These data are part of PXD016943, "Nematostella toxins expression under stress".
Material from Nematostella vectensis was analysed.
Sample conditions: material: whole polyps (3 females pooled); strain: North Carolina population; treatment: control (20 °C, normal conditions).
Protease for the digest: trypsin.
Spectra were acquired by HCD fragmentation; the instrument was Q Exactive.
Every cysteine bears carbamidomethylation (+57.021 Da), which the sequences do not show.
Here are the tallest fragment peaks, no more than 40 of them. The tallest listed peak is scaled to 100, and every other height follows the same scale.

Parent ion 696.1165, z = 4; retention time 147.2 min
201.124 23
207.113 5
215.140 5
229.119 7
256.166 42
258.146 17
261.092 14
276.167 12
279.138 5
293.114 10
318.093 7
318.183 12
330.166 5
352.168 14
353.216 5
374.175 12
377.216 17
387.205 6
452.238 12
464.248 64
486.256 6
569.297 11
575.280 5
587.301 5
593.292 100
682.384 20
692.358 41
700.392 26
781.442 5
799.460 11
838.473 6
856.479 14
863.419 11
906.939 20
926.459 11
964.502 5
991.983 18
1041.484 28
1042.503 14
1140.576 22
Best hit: VGTLDTLVGLSDDLNKVDSFVESTTR (99%)
Modifications: none | Formula: C119H197N31O45 | Monoisotopic mass: 2780.4080 Da | Matched intensity: 75% | Bond coverage: 15 of 25 | Organism: Nematostella vectensis
Fragment ions:
| m/z | ion |
|---|---|
| 593.292 | y5 |
| 464.248 | y4 |
| 692.358 | y6 |
| 1041.484 | y9 |
| 700.392 | b7 |
| 201.124 | int LS |
| 682.384 | b7-H2O |
| 906.939 | y16(2+) |
| 991.983 | y18(2+) |
| 377.216 | y3 |
| 258.146 | b3 |
| 856.479 | b9 |
| 276.167 | y2 |
| 863.419 | y15(2+) |
| 569.297 | b6-H2O |
| 799.460 | b8 |
| 926.459 | y8 |
| 318.093 | int SDD |
| 229.119 | int LD |
| 838.473 | b9-H2O |
| 486.256 | b5 |
| 215.140 | int TL |
| 575.280 | y5-H2O |
| 781.442 | b8-H2O |
| 330.166 | int TLD |
| 587.301 | b6 |
| 353.216 | b4-H2O |